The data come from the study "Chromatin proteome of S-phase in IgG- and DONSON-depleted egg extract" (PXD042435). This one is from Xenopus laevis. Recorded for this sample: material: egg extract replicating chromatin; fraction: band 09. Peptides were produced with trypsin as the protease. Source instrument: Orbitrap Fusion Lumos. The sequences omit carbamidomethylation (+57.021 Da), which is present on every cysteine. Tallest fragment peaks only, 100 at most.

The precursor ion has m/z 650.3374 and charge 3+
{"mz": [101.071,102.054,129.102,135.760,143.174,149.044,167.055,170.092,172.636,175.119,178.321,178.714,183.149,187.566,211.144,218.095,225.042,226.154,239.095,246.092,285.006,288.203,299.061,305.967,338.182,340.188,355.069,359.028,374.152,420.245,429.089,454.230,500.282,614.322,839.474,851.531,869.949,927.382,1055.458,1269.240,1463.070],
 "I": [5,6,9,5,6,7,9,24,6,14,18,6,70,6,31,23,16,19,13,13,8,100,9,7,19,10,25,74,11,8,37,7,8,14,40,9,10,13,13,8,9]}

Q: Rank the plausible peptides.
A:
- PLENLDEEGLPKNPDLR 0.99

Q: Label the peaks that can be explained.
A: 102.054 [immonium E] | 175.119 [y1] | 183.149 [a2] | 211.144 [b2] | 226.154 [int PK] | 288.203 [y2] | 340.188 [b3] | 420.245 [y7(2+)] | 454.230 [b4] | 500.282 [y4] | 614.322 [y5] | 839.474 [y7]

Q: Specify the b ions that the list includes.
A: b2, b3 and b4.